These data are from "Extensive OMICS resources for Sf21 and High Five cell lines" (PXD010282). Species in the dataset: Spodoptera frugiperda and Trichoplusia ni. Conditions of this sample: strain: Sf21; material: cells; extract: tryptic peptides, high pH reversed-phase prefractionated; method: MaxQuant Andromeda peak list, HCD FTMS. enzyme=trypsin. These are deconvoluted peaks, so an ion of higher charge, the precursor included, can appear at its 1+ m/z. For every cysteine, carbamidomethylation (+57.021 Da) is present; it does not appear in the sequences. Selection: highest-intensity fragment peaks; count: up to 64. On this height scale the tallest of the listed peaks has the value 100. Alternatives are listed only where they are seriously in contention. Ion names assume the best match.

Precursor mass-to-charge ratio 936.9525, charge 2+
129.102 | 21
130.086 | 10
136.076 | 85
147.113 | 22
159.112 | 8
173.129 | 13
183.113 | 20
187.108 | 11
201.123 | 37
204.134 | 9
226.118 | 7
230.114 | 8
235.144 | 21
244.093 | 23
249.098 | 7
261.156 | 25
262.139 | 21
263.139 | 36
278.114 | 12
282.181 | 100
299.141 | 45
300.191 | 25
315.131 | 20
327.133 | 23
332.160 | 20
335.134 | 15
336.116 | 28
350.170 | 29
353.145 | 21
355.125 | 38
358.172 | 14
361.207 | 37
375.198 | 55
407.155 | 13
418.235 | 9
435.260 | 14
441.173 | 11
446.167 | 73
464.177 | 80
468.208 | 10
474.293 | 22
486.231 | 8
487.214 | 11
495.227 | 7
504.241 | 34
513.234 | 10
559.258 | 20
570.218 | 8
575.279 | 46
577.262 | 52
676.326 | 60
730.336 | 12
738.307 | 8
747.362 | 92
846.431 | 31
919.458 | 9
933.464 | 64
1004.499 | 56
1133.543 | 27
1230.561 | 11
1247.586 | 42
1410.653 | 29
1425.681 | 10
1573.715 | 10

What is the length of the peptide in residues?
18 residues.

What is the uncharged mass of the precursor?
The value is 1871.890 Da, the product of (m/z − 1.00728) and 2.

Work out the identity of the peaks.
y1 (147.11) | y2 (204.13) | y3 (261.16) | y4 (375.20) | y5 (504.24) | y6 (575.28) | y7 (676.33) | y8 (747.36) | y9 (846.43) | y10 (933.46) | y11 (1004.50) | y12 (1133.54) | y13 (1247.59) | y14 (1410.65) | y15 (1573.72) | b2 (201.12) | b3 (300.19) | y1-H2O (129.10) | y1-NH3 (130.09) | y2-NH3 (187.11) | y4-NH3 (358.17) | y5-H2O (486.23) | y5-NH3 (487.21) | y8-NH3 (730.34) | y13-NH3 (1230.56) | b2-H2O (183.11) | b3-H2O (282.18) | a2 (173.13) | internal VY-CO (235.14) | internal NE (244.09) | internal VY (263.14) | internal YN (278.11) | internal YY-CO (299.14) | internal NEA (315.13) | internal YY (327.13) | internal SVY-H2O (332.16) | internal SVY (350.17) | internal YNE (407.16) | internal SVYY (513.23) | internal YYNE (570.22) | immonium Y (136.08)

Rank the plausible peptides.
ISVYYNEASVATAENGGK, 0.99

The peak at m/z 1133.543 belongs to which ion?
At m/z 1133.543 the ion is y12, which denotes the last 12 residues (EASVATAENGGK), charge 1+.

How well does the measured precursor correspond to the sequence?
The expected m/z is 936.9523, making the error +0.2 ppm.

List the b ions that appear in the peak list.
b2 and b3.

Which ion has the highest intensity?
Ion: b3-H2O. m/z: 282.181. Corresponds to the first 3 residues (ISV), charge 1+ after loss of water.